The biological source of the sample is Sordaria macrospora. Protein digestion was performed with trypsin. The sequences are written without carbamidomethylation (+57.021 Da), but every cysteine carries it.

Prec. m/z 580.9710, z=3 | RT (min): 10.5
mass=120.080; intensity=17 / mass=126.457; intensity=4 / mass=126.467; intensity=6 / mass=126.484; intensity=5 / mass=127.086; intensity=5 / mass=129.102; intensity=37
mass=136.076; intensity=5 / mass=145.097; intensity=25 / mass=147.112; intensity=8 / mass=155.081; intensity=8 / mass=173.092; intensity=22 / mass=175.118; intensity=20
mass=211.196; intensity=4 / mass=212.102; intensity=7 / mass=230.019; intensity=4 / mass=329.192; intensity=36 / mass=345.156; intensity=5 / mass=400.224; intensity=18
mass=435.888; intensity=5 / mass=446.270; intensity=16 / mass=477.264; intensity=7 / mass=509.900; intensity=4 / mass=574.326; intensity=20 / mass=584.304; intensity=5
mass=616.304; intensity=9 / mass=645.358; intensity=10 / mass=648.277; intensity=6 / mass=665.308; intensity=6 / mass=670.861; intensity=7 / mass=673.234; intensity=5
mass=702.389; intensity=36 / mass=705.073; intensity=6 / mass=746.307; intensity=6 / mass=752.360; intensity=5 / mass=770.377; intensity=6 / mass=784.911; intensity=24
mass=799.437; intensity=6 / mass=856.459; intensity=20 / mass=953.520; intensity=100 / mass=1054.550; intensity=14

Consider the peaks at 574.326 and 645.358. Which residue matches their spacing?
The interval measures 71.032 and matches alanine (A), residue mass 71.037.

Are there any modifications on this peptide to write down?
No, none to report.

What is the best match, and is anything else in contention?
ATGGNGTKTPGPGAQSALR [99%]

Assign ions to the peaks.
ion	m/z
a2	145.097
b2-H2O	155.081
b2	173.092
y1	175.118
b3-H2O	212.102
y8^2+	400.224
y4	446.270
y10^2+	477.264
y5	574.326
y6	645.358
y14^2+	670.861
y7	702.389
b9-H2O	770.377
y17^2+	784.911
y8	799.437
y9	856.459
y10	953.520
y11	1054.550

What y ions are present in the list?
y1, y4, y5, y6, y7, y8, y9, y10, y11, y14 and y17.